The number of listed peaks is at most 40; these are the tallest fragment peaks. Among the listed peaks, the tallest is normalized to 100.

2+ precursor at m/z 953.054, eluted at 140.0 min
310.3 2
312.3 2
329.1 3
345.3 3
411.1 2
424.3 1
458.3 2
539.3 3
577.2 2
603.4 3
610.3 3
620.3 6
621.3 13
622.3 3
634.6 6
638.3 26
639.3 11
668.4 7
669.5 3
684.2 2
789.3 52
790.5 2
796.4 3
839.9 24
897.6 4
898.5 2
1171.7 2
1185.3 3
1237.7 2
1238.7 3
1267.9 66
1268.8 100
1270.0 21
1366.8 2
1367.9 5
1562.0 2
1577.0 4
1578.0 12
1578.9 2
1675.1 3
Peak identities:
345.3 y3 +IGR
458.3 y4 +I
668.4 y6 +PI
796.4 y7 +Q
897.6 y8 +T
1267.9 y11 +PSW
634.6 y11++
1366.8 y12 +V
1577.0 y14 +PL
789.3 y14++
839.9 y15++ +T
329.1 b3 +NIT
539.3 b5 +PL
638.3 b6 +V
1237.7 b11
312.3 b3-NH3
620.3 b6-H2O
621.3 b6-NH3
610.3 a6
622.3 b6-NH3 isotope
639.3 b6 isotope
669.5 y6 isotope
898.5 y8 isotope
Call: NITPLVPSWTQPIIIGR
P(correct): 99%
PTMs: none
Theoretical neutral mass: 1904.0884 Da
Bond coverage: 9 of 16
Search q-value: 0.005
From protein: Isocitrate dehydrogenase [NADP] (PAPYR_1538, A0ABQ8USP9)
Observed mass: 1904.093 Da
Order not fixed by the main ion series: N1-I2, P4-L5, P7-W9, P12-I13, I15-R17

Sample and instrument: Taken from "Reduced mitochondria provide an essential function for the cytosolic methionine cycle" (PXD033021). Sample from Paratrimastix pyriformis. Sample conditions: material: cells; tmt channels: differential centrifugation subcellular fractions (LOPIT). Digestion: trypsin. MS instrument: Orbitrap Fusion | fragmentation: CID. Fragment tolerance: 0.5 m/z.